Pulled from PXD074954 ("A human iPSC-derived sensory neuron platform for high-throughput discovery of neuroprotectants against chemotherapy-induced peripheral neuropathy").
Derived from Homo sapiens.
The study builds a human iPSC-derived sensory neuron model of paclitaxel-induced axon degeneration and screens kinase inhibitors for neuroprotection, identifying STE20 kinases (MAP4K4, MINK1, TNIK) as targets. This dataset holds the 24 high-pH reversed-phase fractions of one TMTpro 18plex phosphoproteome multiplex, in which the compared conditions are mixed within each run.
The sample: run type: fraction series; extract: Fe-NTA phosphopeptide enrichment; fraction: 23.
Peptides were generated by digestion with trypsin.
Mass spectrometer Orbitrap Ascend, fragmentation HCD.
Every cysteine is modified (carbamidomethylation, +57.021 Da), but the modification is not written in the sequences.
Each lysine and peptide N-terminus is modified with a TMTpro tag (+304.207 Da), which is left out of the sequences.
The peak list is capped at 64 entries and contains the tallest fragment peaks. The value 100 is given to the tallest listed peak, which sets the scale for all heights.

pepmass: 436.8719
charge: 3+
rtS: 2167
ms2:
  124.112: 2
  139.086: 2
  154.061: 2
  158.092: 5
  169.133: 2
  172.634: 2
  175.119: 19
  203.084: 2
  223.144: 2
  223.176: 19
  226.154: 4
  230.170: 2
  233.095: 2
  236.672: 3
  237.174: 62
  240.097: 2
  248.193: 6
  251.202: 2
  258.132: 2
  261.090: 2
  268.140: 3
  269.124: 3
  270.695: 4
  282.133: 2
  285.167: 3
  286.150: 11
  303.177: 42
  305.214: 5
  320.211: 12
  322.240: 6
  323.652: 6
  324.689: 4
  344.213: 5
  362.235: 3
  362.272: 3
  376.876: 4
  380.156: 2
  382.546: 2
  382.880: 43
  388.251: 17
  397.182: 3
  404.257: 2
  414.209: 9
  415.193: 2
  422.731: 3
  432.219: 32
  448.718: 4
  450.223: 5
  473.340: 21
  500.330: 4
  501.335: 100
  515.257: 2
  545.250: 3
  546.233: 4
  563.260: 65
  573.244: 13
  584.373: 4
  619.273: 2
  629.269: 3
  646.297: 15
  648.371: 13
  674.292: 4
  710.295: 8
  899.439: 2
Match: T[+79.9663]LM[+15.9949]MEQR (99%)
PTMs: phosphorylation on T1 and oxidation on M3
Theoretical neutral mass: 1307.5940 Da
Precursor mass error: -0.1 ppm
Share of listed intensity explained: 53%
Ion assignments:
y(1) 175.119
y(2) 303.177
y(3) 432.219
y(4) 563.260
y(4)++ 282.133
y(5) 710.295
y(1)-NH3 158.092
y(2)-H2O 285.167
y(2)-NH3 286.150
y(3)-H2O 414.209
y(3)-NH3 415.193
y(4)-H2O 545.250
y(4)-NH3 546.233
y(5)-CH4SO 646.297
b(2)-H3PO4 501.335
b(3)-H3PO4 648.371
internal-ME-CO 233.095
internal-ME 261.090
whole tag 305.214